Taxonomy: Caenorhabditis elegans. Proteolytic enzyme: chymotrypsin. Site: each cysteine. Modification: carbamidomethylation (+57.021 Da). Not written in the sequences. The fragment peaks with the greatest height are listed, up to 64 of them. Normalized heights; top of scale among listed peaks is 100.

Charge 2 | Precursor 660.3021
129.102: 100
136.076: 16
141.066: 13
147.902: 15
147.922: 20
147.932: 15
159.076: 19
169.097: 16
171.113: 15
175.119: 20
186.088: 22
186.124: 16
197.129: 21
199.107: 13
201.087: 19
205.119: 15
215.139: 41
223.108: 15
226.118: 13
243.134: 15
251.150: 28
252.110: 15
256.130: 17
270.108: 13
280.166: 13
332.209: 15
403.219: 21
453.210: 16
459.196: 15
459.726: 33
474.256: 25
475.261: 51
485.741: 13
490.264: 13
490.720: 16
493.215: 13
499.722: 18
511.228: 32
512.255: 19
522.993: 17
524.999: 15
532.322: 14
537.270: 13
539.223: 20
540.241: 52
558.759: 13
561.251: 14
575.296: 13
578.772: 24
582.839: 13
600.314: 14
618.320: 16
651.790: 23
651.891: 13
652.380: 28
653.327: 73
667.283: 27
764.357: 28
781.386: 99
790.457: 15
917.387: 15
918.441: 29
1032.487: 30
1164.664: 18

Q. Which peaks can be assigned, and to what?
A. 136.08 is imm(Y) | 159.08 is a2 | 270.11 is b3-H2O | 453.21 is y3 | 459.73 is y7++ | 511.23 is a5 | 512.26 is b9++ | 539.22 is b5 | 540.24 is y4 | 558.76 is y9-NH3++ | 561.25 is b10-NH3++ | 651.79 is parent-NH3++ | 653.33 is y5 | 667.28 is b6 | 764.36 is y6-NH3 | 781.39 is y6 | 918.44 is y7 | 1032.49 is y8

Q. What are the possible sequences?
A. {"ADTNHQISRDY": "firm"}

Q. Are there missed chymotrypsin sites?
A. No site was missed.

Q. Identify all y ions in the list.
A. y3, y4, y5, y6, y7 and y8.

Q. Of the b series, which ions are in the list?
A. b5, b6 and b9.